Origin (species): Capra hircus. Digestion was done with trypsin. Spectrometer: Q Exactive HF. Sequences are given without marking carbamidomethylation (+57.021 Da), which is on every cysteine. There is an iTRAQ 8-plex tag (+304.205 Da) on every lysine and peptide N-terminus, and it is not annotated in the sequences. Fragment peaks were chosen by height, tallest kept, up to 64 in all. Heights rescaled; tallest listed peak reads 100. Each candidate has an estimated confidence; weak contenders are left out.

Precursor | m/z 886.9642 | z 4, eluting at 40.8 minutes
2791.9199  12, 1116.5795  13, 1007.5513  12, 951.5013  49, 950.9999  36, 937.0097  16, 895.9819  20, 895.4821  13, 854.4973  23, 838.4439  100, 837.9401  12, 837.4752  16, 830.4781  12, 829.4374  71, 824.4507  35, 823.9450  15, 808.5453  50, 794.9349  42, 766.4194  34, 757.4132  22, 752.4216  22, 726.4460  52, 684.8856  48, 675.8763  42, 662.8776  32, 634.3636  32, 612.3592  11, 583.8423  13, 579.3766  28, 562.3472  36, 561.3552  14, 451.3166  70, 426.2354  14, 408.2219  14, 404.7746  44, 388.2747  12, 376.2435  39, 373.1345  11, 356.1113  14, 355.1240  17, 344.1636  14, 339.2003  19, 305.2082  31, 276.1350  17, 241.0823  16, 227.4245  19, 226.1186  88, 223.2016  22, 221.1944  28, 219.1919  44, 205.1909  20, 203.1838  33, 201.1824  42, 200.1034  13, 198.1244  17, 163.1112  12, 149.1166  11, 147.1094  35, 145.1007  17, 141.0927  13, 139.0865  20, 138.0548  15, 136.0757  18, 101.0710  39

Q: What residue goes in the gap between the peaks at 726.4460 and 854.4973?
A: The interval measures 128.0513 and matches glutamine (Q), residue mass 128.0586.

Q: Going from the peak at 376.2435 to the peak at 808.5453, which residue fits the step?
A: They sit 432.3018 apart, and that matches lysine (K) with an iTRAQ 8-plex tag (residue mass 432.3003).

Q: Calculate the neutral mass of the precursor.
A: Neutral mass: 3543.828 Da; formula: (m/z − 1.00728) × 4.

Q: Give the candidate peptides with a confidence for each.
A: AKPTCTTYGSPQLSAQEDFQFQK
Estimated probability: 99%

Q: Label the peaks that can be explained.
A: 451.3166 is y1+, 579.3766 is y2+, 726.4460 is y3+, 854.4973 is y4+, 1116.5795 is y6+, 376.2435 is b1+, 808.5453 is b2+, 404.7746 is b2++, 583.8423 is b5++, 634.3636 is b6++, 684.8856 is b7++, 766.4194 is b8++, 794.9349 is b9++, 838.4439 is b10++, 950.9999 is b12++, 1007.5513 is b13++, 562.3472 is y2-NH3+, 837.4752 is y4-NH3+, 675.8763 is b7-H2O++, 757.4132 is b8-H2O++, 829.4374 is b10-H2O++, 198.1244 is internal PQ-CO, 200.1034 is internal AQ, 226.1186 is internal PQ, 276.1350 is internal FQ, 339.2003 is internal PQL, 355.1240 is internal QED-H2O, 373.1345 is internal QED, 426.2354 is internal SPQL, 101.0710 is Imm-Q, 136.0757 is Imm-Y, 305.2082 is whole tag, 951.5013 is b12++ M+1

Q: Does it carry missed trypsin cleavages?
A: Missed sites: 0.